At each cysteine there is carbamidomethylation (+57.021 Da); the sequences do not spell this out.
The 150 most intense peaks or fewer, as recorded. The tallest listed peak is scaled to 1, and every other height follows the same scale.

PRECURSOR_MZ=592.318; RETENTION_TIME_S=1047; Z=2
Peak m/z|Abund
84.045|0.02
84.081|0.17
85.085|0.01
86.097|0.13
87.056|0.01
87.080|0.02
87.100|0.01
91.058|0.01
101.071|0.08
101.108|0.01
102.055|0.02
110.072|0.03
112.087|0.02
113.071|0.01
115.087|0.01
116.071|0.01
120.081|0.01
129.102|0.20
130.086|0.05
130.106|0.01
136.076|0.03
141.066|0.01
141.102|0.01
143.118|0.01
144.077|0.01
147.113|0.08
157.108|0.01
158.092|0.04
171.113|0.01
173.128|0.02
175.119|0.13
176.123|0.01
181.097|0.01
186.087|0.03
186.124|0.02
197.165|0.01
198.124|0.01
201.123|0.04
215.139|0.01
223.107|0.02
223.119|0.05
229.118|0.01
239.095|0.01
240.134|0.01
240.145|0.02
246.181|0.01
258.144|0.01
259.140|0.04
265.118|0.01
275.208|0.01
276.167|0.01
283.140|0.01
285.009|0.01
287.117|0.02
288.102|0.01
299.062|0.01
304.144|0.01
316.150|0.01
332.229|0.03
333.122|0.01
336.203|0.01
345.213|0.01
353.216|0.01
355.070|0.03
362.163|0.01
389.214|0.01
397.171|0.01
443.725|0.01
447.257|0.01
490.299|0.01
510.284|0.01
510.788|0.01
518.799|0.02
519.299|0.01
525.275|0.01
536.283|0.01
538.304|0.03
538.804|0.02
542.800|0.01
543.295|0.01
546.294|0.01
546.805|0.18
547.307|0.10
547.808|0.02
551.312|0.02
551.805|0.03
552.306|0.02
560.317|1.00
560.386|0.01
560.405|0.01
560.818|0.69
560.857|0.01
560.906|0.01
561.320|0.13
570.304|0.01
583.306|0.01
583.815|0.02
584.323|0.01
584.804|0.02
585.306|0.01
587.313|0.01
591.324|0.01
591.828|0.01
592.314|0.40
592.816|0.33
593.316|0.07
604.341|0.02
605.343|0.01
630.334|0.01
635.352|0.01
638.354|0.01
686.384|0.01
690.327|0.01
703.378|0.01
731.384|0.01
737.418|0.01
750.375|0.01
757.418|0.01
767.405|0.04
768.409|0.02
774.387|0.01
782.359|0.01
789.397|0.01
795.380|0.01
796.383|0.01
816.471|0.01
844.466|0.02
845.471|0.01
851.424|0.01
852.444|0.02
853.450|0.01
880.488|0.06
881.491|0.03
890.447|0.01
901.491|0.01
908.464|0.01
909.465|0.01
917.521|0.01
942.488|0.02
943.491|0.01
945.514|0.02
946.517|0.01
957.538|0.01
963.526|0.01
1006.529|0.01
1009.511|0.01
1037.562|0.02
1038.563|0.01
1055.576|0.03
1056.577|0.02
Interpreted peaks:
m/z 175.119: y1 +R
m/z 276.167: y2 +T
m/z 490.299: y4 +TL
m/z 604.341: y5 +N
m/z 767.405: y6 +Y
m/z 880.488: y7 +L
m/z 518.799: y8(2+) +R
m/z 304.144: b2 +M[Oxidation]R
m/z 795.380: b6
m/z 908.464: b7 +L
m/z 1009.511: b8 +T
m/z 157.108: y1-H2O
m/z 158.092: y1-NH3
m/z 259.140: y2-NH3
m/z 587.313: y5-NH3
m/z 750.375: y6-NH3
m/z 510.284: y8-NH3(2+)
m/z 240.145: b2-CH4SO
m/z 287.117: b2-NH3
m/z 630.334: b5-CH4SO
m/z 731.384: b6-CH4SO
m/z 844.466: b7-CH4SO
m/z 890.447: b7-H2O
m/z 945.514: b8-CH4SO
m/z 560.317: parent-CH4SO(2+)
m/z 583.306: parent-H2O(2+)
m/z 592.314: parent(2+)
m/z 86.097: immonium L/I
m/z 87.056: immonium N
m/z 112.087: immonium R-NH3
m/z 136.076: immonium Y
m/z 87.100: immonium L/I iso1
m/z 176.123: y1 iso1
m/z 510.788: y8-NH3(2+) iso1
m/z 519.299: y8(2+) iso1
m/z 560.818: parent-CH4SO(2+) iso1
m/z 561.320: parent-CH4SO(2+) iso2
m/z 592.816: parent(2+) iso1
m/z 593.316: parent(2+) iso2
m/z 605.343: y5 iso1
m/z 768.409: y6 iso1
m/z 796.383: b6 iso1
m/z 845.471: b7-CH4SO iso1
m/z 881.491: y7 iso1
m/z 946.517: b8-CH4SO iso1
Call: M[Oxidation]RLYNTLTR
Certainty: very strong, 99%
Modified residues: oxidation on M1
Formula: C50H86N16O15S
Theoretical neutral mass: 1182.6179 Da
Intensity explained: 62%
Bond coverage: 8 of 8
From protein: Cysteine--tRNA ligase (cysS, A3DH43)
Position in protein: 1-9
Taxon: Acetivibrio thermocellus
Neutral mass: 1182.621 Da
Order not shown by the fragments: none

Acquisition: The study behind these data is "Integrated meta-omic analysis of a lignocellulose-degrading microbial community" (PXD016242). Sample details: organism: SEM1b microbial consortium (Ruminiclostridium thermocellum, Coprothermobacter proteolyticus, Methanothermobacter thermautotrophicus and others); material: cells from culture; medium: spruce cellulose medium; time: 23 h. Peptides were produced with trypsin as the protease. Peptides were fragmented with HCD and the spectra were recorded on Q Exactive.